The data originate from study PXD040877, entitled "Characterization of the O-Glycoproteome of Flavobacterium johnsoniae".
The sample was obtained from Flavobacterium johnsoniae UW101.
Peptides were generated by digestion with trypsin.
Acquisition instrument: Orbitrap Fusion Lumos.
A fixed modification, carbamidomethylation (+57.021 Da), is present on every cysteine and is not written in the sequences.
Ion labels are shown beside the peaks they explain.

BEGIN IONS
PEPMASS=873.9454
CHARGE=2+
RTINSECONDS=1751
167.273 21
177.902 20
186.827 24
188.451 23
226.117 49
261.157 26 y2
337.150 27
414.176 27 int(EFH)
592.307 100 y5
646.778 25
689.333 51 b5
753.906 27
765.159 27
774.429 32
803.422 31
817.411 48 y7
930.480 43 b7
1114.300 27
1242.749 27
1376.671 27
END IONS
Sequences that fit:
#1 KFEFHIQPQPSFNK (highly likely)
Modifications: none
Formula: C83H119N21O21
Cleavages seen: 4 of 13
Protein's organism: Flavobacterium johnsoniae
Residues whose order the peaks leave open: K1-H5, I6-Q7, P8-Q9, P10-F12, N13-K14